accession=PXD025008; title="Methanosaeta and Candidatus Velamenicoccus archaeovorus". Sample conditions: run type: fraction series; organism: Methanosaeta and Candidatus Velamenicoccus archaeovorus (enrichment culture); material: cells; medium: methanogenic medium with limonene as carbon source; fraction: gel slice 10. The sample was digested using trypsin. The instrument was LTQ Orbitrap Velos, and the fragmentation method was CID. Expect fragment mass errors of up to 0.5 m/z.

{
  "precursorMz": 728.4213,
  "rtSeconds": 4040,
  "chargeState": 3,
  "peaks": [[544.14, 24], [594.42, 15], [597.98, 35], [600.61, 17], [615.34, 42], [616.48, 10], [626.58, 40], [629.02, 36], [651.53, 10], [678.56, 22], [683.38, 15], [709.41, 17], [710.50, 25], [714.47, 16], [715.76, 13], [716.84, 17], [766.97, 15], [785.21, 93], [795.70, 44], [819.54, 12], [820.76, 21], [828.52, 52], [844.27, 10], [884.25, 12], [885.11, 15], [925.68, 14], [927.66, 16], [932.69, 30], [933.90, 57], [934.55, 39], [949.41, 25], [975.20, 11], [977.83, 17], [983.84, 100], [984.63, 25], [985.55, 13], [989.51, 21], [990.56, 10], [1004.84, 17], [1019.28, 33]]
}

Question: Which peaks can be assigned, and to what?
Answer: 615.34: y(6) | 714.47: y(7) | 828.52: y(8) | 927.66: y(9) | 597.98: y(12)^2 | 626.58: y(13)^2 | 766.97: y(16)^2 | 795.70: y(17)^2 | 949.41: y(20)^2 | 977.83: y(21)^2 | 594.42: b(7) | 651.53: b(8) | 819.54: b(10) | 932.69: b(11) | 989.51: b(12) | 600.61: b(14)^2 | 629.02: b(15)^2 | 678.56: b(16)^2 | 785.21: b(18)^2 | 820.76: b(19)^2 | 933.90: b(21)^2 | 983.84: b(22)^2 | 1019.28: b(23)^2 | 544.14: b(13)^2 or y(5) | 616.48: y(6)+i | 990.56: b(12)+i

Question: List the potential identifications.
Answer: ASAGPPLGPALGPLGVNVAQVVAK
Match probability: 0.99

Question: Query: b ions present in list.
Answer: b7, b8, b10, b11, b12, b14, b15, b16, b18, b19, b21, b22 and b23.

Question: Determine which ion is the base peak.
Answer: m/z 983.84: b(22)^2, the first 22 residues (ASAGPPLGPALGPLGVNVAQVV), charge 2+.

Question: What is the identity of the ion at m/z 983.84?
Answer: The identity of the m/z 983.84 peak is b(22)^2: the first 22 residues (ASAGPPLGPALGPLGVNVAQVV), charge 2+.

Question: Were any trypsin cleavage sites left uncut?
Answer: There are none.